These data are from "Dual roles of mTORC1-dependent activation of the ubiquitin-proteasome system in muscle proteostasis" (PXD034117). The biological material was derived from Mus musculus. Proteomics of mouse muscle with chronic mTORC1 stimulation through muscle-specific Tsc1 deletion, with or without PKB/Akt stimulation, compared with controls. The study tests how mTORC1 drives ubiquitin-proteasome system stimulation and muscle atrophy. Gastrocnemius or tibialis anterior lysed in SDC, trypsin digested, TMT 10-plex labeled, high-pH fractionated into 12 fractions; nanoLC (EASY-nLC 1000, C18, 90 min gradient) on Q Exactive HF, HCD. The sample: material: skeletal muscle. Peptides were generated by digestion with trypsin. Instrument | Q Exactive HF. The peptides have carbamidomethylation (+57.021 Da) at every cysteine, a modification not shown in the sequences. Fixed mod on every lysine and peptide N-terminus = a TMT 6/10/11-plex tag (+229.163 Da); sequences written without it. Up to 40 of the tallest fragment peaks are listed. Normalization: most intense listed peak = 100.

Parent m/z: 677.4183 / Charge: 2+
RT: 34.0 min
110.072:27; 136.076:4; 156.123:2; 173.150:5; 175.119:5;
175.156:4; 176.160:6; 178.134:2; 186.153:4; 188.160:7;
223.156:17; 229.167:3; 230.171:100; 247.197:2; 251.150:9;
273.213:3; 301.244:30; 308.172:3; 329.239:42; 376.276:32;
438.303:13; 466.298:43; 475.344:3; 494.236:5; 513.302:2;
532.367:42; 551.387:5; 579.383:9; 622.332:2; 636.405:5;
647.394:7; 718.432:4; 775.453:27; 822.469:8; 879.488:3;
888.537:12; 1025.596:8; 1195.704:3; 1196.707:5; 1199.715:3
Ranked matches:
* VHIGADGVK (confidence 99%)
Elemental formula: C55[13C]8H106N14[15N]2O16 | Monoisotopic mass: 1352.8182 Da | Precursor mass error: +2.9 ppm | Explained intensity: 87% | Bond coverage: 8 of 8 | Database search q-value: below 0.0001 | From protein: AHNAK nucleoprotein (Ahnak, E9Q616) | Protein's organism: Mus musculus
Ions assigned: {"imm(H)": 110.072, "internal-HI-CO": 223.156, "tag ion": 230.171, "internal-HI": 251.150, "a(1)": 301.244, "internal-HIG": 308.172, "b(1)": 329.239, "y(1)": 376.276, "a(2)": 438.303, "b(2)": 466.298, "y(2)": 475.344, "y(8)++": 513.302, "y(3)": 532.367, "a(3)": 551.387, "b(3)": 579.383, "b(4)": 636.405, "y(4)": 647.394, "y(5)": 718.432, "y(6)": 775.453, "b(6)": 822.469, "b(7)": 879.488, "y(7)": 888.537, "y(8)": 1025.596}